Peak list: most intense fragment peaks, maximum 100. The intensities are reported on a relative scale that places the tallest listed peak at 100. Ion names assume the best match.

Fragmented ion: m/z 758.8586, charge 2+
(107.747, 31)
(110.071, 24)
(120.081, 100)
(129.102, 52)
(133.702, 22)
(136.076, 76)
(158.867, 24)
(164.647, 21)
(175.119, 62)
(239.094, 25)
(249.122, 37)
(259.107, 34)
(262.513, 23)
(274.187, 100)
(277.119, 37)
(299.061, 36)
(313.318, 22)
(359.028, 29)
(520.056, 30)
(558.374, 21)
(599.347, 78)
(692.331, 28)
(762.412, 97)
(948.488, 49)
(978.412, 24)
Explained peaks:
m/z 175.119: y1
m/z 274.187: y2
m/z 599.347: y5
m/z 762.412: y6
m/z 948.488: y7
m/z 277.119: b2
m/z 259.107: b2-H2O
m/z 249.122: a2
m/z 120.081: Imm-F
m/z 136.076: Imm-Y
Call: EFEYWYPLDVR
Assignment confidence: near certain
Modified residues: none; Formula: C74H97N15O20; Monoisotopic mass: 1515.7034 Da; Precursor mass error: -0.5 ppm; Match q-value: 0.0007; Protein match: leucine--tRNA ligase (ASPBRDRAFT_120956, A0A1L9UNT7); Neutral mass: 1515.703 Da

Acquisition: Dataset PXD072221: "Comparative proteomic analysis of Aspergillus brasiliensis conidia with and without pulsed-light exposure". Organism(s): Aspergillus brasiliensis CBS 101740. Sample details: strain: CBS 101740; material: conidia; treatment: untreated control; dose: 0 J/cm2. Proteins were proteolysed with trypsin. Analysis was carried out on Q Exactive HF.